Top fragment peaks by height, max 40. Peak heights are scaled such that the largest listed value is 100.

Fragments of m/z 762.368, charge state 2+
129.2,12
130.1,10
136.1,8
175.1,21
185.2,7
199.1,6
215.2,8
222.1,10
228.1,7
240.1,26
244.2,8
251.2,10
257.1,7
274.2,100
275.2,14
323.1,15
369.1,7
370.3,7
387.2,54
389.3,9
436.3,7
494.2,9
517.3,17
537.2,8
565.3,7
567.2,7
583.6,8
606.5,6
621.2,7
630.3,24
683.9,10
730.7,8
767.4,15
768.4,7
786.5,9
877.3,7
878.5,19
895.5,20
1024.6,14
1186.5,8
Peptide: (-17.03)-QQM(+15.99)LEQHLQDVR
Assignment confidence: 99%
Chemical formula: C63H102N20O22S; Protein match: Signal transducer and activator of transcription 3 (Stat3, P42227); Position in protein: 141-152
Ions assigned: 175.1 y_1+ | 222.1 b_2-H2O+ | 240.1 b_2+ | 257.1 y_2-NH3+ | 274.2 y_2+ | 369.1 b_3-H2O+ | 387.2 b_3+ | 389.3 y_3+ | 517.3 y_4+ | 630.3 y_5+ | 767.4 y_6+ | 768.4 y_6+ M+1 | 877.3 b_7-NH3+ | 878.5 y_7-NH3+ | 895.5 y_7+ | 1024.6 y_8+

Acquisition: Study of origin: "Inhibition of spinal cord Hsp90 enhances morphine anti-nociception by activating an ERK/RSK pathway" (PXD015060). The sample was obtained from Mus musculus. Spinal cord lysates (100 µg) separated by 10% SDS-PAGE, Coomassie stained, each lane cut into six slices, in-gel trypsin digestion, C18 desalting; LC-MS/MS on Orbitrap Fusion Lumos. Conditions of this sample: material: spinal cord lysate; extract: SDS-PAGE gel slice, in-gel trypsin digest. Instrument: Orbitrap Fusion Lumos. Fragment tolerance: 0.5 m/z.